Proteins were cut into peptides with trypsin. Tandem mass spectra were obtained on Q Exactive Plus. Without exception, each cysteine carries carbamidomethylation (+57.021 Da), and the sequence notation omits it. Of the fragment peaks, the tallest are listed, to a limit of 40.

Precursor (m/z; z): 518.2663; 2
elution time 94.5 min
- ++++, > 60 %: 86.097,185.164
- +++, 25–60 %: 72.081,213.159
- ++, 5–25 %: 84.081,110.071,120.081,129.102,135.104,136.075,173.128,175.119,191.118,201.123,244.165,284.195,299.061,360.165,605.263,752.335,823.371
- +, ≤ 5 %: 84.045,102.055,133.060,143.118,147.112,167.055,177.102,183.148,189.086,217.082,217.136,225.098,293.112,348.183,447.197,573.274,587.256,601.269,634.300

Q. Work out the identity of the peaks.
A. 360.17 y3 +HGF | 447.20 y4 +S | 605.26 y6 +GT | 752.34 y7 +F | 823.37 y8 +A | 213.16 b2 +LV | 284.20 b3 +A | 587.26 y6-H2O | 185.16 a2 | 189.09 internal TS | 225.10 internal SH | 72.08 immonium V | 86.10 immonium L/I | 110.07 immonium H | 120.08 immonium F

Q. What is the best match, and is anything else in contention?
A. LVAFGTSHGF, probability 99%

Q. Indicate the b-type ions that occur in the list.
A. b2 and b3.

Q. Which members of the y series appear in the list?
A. y3, y4, y6, y7 and y8.

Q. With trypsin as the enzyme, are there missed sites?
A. No missed cleavages.